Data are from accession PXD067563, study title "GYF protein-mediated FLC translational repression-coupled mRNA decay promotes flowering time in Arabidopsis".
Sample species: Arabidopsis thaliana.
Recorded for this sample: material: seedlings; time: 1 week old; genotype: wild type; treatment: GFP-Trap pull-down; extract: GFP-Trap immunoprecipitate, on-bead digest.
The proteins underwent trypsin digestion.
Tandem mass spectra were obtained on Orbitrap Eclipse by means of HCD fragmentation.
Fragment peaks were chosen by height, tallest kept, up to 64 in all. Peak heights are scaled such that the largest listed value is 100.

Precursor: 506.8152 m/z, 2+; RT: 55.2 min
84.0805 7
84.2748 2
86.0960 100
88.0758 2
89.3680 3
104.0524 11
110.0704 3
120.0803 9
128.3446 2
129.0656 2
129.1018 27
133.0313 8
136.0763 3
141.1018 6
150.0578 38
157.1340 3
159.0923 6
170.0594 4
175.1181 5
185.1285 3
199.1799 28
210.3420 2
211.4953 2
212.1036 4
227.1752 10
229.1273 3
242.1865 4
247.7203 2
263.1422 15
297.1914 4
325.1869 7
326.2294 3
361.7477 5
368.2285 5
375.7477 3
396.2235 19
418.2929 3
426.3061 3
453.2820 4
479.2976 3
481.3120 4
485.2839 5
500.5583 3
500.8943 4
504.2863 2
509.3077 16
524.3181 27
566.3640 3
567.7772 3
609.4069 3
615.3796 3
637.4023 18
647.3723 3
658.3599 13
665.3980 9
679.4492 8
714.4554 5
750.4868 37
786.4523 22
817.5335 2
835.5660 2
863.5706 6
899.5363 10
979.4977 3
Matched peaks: 84.0805 (immonium K-NH3); 86.0960 (immonium L/I); 104.0524 (immonium M); 150.0578 (y1); 157.1340 (internal-LA-CO); 185.1285 (internal-LA); 199.1799 (a2); 212.1036 (internal-PGG); 227.1752 (b2); 242.1865 (internal-LK); 263.1422 (y2); 325.1869 (internal-PGGL); 375.7477 (b8^2); 396.2235 (internal-PGGLA); 504.2863 (y5); 509.3077 (internal-PGGLAL); 566.3640 (b6); 658.3599 (y7); 679.4492 (b7); 750.4868 (b8); 786.4523 (y8); 863.5706 (b9); 899.5363 (y9)
Peptide call: ILKPGGLALM - secure
PTMs: none
Calculated monoisotopic mass: 1011.6151 Da
Precursor mass error: +0.8 ppm
Backbone bonds with an ion: 8 of 9
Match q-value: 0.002
Termini: one end was not made by the enzyme
Order not fixed by the main ion series: P4-G5